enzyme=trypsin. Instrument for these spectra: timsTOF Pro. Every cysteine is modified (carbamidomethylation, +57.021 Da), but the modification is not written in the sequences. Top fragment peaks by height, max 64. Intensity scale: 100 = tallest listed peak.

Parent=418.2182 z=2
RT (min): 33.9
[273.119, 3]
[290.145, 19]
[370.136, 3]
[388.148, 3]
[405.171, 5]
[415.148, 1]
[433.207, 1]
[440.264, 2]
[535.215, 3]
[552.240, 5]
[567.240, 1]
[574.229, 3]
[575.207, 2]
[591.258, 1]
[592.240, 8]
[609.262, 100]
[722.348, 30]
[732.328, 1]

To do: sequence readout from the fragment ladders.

The precursor ion (m/z 418.2182, charge 2+) has a neutral mass of 834.422 Da.

In the y series, reading runs from the C-terminus and begins at water plus a proton (19.018):
y2 290.145: +271.127 = a gap that could be D + R
y3 405.171: +115.026 = D
y4 552.240: +147.069 = F
y5 609.262: +57.022 = G
y6 722.348: +113.086 = L/I
Intact peptide (MH+) less the final y ion: 113.08 = L/I

The steps fix LLGFD<271.127>, where a mass stands for residues that they leave open. Each L may be isoleucine.

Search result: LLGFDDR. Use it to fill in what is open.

DR weighs 271.128, for the gap of 271.127.
Calculated mass 834.424 Da; observed 834.422 Da.

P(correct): 0.99
Fragment ions:
mz,ion
609.262,y5
722.348,y6
290.145,y2
592.240,y5-NH3
552.240,y4
405.171,y3
388.148,y3-NH3
535.215,y4-NH3
273.119,y2-NH3
591.258,y5-H2O
433.207,int LGFD